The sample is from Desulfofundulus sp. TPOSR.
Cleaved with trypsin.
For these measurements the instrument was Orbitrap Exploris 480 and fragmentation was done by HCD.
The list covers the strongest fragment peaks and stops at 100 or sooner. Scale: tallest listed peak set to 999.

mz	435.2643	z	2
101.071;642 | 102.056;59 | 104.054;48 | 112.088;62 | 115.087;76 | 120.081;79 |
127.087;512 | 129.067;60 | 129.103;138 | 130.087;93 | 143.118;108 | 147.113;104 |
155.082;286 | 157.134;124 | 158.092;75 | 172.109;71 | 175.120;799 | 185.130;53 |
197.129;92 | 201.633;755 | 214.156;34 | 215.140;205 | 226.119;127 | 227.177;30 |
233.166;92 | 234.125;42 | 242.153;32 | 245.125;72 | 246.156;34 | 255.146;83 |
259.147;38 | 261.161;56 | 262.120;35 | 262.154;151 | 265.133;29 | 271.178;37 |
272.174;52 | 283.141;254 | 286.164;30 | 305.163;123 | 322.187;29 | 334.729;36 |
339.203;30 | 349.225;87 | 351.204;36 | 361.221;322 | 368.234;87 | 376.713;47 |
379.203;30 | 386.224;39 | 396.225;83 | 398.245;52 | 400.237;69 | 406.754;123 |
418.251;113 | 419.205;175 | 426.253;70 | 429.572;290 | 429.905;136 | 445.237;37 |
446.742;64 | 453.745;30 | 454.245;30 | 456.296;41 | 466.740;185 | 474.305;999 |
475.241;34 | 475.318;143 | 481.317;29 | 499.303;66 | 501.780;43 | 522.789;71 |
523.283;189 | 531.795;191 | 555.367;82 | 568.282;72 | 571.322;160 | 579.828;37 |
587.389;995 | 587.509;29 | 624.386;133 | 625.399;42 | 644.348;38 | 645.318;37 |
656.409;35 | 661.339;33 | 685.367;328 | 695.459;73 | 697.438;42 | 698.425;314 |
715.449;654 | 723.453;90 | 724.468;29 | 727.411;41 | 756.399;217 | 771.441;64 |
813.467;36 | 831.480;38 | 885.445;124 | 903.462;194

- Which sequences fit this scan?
  GPQILVSR, probability 0.99

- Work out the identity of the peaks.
  y4 = 474.31 | y5 = 587.39 | y1 = 175.12 | y6 = 715.45 | immonium Q = 101.07 | a2 = 127.09 | y3 = 361.22 | y6-NH3 = 698.43 | b2 = 155.08 | b3 = 283.14 | y2 = 262.15 | int. PQ = 226.12 | y7++ = 406.75 | y6-H2O++ = 349.23 | a3 = 255.15 | b4 = 396.23 | y1-NH3 = 158.09 | y2-NH3 = 245.13 | immonium R-NH3 = 112.09 | y7-NH3++ = 398.25 | y6-H2O = 697.44 | y4-H2O = 456.30 | int. QI-CO = 214.16 | int. QI = 242.15 | b4-NH3 = 379.20 | int. PQI = 339.20 | int. IL = 227.18 | b3-H2O = 265.13

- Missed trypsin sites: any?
  No, none.

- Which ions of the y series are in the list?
  y1, y2, y3, y4, y5, y6 and y7.

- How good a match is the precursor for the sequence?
  Theory gives m/z 435.2638; the error is then +1.1 ppm.